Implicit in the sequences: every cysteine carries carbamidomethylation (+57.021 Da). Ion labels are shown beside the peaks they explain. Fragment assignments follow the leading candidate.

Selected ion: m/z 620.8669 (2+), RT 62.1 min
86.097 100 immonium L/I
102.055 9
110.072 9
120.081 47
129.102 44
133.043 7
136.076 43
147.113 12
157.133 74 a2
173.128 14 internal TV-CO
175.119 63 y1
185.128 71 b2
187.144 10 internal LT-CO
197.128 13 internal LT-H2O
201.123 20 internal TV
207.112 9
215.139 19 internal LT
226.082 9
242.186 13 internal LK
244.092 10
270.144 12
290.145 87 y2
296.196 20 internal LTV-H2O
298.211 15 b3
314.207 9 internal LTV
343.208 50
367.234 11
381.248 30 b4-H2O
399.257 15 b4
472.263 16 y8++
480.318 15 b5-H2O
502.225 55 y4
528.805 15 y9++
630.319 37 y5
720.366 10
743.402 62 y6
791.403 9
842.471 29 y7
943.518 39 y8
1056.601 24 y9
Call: AILTVLKPDDR
Certainty: very high, 99%
Alternative assignments: none in contention
Modifications: none
Molecular formula: C55H97N15O17
Theoretical neutral mass: 1239.7187 Da
Error: +0.5 ppm
Share of listed intensity explained: 75%

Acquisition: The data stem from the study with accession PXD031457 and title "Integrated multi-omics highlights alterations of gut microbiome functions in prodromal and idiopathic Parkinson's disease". Recorded for this sample: organism: human gut metagenome; material: feces. The sample was digested using trypsin. Tandem mass spectra were obtained on Q Exactive HF.